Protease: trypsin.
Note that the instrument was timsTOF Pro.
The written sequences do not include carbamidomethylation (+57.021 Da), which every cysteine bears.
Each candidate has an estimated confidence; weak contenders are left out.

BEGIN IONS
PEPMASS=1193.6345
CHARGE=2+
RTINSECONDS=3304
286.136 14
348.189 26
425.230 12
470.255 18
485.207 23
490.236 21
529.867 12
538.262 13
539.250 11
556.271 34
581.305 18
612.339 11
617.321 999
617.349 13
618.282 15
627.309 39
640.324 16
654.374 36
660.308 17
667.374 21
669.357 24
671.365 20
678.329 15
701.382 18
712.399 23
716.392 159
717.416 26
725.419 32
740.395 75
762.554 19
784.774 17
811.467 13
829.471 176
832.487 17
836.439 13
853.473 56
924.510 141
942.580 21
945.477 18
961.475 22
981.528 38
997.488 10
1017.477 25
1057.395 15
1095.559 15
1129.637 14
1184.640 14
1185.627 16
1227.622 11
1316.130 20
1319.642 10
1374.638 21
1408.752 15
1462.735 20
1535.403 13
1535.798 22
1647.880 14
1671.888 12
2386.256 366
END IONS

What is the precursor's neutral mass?
Taking the proton mass 1.00728 off the m/z and then multiplying by 2 gives 2385.254 Da.

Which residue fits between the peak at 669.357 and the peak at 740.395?
gap=71.038; residue=alanine (A); residue mass=71.037

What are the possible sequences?
AQADAVLALAGNYDAILVPATSGGK (near certain, 99%)

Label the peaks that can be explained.
617.321 → y7+
2386.256 → precursor+
829.471 → y9+
716.392 → y8+
924.510 → b10+
740.395 → b8+
853.473 → b9+
981.528 → b11+
556.271 → b6+
348.189 → y4+
669.357 → b7+
712.399 → a8+
1462.735 → y15+
1095.559 → b12+
1184.640 → precursor-H2O++
286.136 → int. DAV
811.467 → y9-H2O+
836.439 → b9-NH3+
538.262 → b6-H2O+
539.250 → b6-NH3+